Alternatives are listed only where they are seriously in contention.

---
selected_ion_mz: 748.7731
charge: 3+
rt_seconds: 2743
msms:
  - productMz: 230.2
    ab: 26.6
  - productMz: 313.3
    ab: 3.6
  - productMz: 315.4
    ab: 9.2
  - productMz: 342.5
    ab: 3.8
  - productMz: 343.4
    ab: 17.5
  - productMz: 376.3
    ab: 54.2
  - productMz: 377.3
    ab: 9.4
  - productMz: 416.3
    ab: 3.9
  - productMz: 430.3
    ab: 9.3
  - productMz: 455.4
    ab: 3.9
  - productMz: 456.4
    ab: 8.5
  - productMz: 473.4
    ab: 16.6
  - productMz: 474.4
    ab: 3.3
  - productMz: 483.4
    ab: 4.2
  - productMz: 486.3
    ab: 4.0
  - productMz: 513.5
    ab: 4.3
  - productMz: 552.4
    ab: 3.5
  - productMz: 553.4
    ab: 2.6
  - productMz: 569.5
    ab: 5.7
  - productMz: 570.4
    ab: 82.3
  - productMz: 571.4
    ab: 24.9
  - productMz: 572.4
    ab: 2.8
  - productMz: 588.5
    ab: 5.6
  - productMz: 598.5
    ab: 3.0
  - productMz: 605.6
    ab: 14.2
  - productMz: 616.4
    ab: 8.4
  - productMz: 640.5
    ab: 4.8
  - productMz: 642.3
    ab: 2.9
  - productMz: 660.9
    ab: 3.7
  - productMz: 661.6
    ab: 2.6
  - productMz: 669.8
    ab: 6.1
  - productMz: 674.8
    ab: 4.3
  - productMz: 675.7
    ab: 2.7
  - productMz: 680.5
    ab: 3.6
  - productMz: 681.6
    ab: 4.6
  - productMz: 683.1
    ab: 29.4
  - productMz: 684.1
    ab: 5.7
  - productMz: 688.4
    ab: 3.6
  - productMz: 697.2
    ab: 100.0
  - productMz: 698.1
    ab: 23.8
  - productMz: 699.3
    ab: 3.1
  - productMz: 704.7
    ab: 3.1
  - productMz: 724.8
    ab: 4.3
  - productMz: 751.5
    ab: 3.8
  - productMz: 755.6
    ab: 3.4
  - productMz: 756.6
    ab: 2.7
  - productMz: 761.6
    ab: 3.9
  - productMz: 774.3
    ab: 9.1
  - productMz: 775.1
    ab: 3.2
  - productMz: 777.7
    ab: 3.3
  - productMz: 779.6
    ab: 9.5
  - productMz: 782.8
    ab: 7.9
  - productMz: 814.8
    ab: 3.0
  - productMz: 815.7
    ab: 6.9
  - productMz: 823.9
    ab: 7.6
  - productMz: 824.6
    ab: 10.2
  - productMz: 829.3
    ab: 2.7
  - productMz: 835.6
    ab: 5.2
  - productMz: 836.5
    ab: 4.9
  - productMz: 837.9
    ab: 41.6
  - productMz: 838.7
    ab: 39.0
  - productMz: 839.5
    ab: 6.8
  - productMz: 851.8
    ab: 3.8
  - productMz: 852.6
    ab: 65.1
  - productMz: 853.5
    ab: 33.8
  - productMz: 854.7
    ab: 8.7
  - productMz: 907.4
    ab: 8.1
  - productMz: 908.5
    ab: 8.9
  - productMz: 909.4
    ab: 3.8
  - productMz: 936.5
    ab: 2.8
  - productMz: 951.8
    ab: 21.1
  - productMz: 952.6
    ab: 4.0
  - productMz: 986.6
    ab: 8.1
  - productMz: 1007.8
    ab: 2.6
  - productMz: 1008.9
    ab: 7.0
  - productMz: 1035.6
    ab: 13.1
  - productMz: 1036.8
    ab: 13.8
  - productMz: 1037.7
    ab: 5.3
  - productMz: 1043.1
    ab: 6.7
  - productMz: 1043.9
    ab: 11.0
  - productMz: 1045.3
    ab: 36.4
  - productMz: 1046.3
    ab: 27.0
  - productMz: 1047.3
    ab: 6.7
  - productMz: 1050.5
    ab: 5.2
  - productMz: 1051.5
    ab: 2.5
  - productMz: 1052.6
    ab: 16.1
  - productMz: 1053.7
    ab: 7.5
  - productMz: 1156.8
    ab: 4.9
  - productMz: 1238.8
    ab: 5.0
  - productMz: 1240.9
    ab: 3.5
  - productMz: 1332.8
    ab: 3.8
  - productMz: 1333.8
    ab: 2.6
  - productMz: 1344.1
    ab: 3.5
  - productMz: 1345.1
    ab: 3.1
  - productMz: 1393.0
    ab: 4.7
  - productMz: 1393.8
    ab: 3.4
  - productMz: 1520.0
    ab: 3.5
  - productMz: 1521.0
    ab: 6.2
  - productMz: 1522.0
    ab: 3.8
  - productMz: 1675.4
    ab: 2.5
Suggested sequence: [TMT6plex]-LSWYQQK[TMT6plex]PGQPPK[TMT6plex]
Est. probability: 99%
Modified residues: a TMT 6/10/11-plex tag on the N-terminus, a TMT 6/10/11-plex tag on K7 and a TMT 6/10/11-plex tag on K13 | Elemental formula: C97[13C]12H169N22[15N]3O25 | Monoisotopic mass: 2243.3035 Da | Mass error: -2.7 ppm | Matched intensity: 55% | Order taken from the database: none
Peak identities:
- a1, 315.4
- b1, 343.4
- y1, 376.3
- y1+i, 377.3
- b2, 430.3
- y2-H2O, 455.4
- y2-NH3, 456.4
- y2, 473.4
- y2+i, 474.4
- y3, 570.4
- y3+i, 571.4
- a3, 588.5
- y7²⁺, 605.6
- b3, 616.4
- y4-H2O, 680.5
- b7²⁺, 697.2
- a4, 751.5
- y5, 755.6
- b4-H2O, 761.6
- b9²⁺, 774.3
- b4, 779.6
- b10²⁺, 837.9
- y6, 852.6
- y6+i, 853.5
- b5, 907.4
- y11²⁺, 908.5
- y12²⁺, 951.8
- b6, 1035.6
- b7, 1393.0
- b7+i, 1393.8

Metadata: Sample: Homo sapiens. Conditions of this sample: extract: KDM4C chromatin immunoprecipitation (RIME). The proteins underwent trypsin digestion. Mass spectrometer: LTQ Orbitrap Velos. Fragmentation method: CID. Fragments were measured at unit resolution, so match them within 0.5 m/z.